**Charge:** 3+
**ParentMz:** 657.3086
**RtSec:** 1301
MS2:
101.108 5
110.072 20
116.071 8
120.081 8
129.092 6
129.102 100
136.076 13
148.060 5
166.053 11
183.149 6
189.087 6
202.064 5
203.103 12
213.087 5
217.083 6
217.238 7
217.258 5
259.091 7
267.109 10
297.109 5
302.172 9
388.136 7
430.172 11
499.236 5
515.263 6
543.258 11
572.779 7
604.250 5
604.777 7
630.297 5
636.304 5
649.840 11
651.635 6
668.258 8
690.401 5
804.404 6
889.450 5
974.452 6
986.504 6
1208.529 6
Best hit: KVEEEFPDLSKHNNHM(+15.99)
Confidence in the match: 90%
Modifications: oxidation on M16 | Elemental formula: C84H128N24O29S | Precursor mass error: +2.0 ppm | Intensity explained: 20% | Bond coverage: 4 of 15 | Protein match: creatine kinase (C7ASM1) | Protein positions: 15-30 | Observed mass: 1968.904 Da | Order not fixed by the main ion series: K1-F6, P7-D8, L9-K11, H12-H15
Ions assigned: 166.05: y(1); 668.26: y(5); 604.78: y(10)^2; 974.45: b(8); 572.78: y(10)-CH4SO^2; 101.11: a(1); 651.64: prec-NH3^3; 110.07: H immonium; 120.08: F immonium

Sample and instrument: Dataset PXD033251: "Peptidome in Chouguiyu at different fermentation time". The sample under study is from Siniperca chuatsi. Experimental condition: material: fermented fish (Chouguiyu); treatment: spontaneous fermentation; time: 8 days fermentation; extract: peptide extract (0.01 M HCl, ethanol deproteinised). No protease was added before measurement. How were the spectra acquired? On Q Exactive HF, using HCD.